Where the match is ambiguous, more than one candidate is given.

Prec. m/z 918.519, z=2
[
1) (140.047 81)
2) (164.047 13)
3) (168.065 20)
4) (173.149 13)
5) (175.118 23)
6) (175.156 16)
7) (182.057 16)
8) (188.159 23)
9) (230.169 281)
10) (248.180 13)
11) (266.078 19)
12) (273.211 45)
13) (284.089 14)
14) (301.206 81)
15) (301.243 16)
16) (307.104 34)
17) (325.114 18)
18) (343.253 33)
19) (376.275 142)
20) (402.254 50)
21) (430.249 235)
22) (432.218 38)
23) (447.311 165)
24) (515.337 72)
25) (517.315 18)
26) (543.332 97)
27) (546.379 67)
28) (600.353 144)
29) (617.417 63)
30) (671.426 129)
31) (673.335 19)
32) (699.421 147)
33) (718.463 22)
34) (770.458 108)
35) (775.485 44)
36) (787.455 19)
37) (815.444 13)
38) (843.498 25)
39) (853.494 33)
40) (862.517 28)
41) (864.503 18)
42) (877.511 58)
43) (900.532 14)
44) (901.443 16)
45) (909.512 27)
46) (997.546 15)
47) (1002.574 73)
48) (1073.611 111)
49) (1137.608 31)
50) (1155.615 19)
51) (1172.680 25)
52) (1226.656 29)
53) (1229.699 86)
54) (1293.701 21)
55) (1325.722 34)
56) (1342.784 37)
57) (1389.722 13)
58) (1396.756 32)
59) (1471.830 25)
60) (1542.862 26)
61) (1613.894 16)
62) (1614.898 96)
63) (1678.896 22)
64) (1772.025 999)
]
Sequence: [TMT6plex]-AEIGVAM[Oxidation]GSGTAVAK[TMT6plex], probability 99%
Modifications: a TMT 6/10/11-plex tag on the N-terminus, oxidation on M7 and a TMT 6/10/11-plex tag on K15 | Intensity explained: 59% | Taxon: Nematostella vectensis
Peak identities:
mz,ion
230.169,cleaved tag
273.211,a1
301.206,b1
376.275,y1
402.254,a2
430.249,b2
447.311,y2
515.337,a3
543.332,b3
546.379,y3
600.353,b4
617.417,y4
671.426,a5
699.421,b5
718.463,y5
770.458,b6
775.485,y6
853.494,b7-CH4SO
862.517,y7
909.512,parent-H2O(2+)
997.546,b9-CH4SO
1002.574,y9-CH4SO
1073.611,y10-CH4SO
1137.608,y10
1155.615,b11-CH4SO
1172.680,y11-CH4SO
1226.656,b12-CH4SO
1229.699,y12-CH4SO
1293.701,y12
1325.722,b13-CH4SO
1342.784,y13-CH4SO
1389.722,b13
1396.756,b14-CH4SO
1471.830,y14-CH4SO

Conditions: Species sampled: Nematostella vectensis. Experimental condition: material: decellularized mesoglea (extracellular matrix). The proteins underwent trypsin digestion. The spectra were recorded on Q Exactive.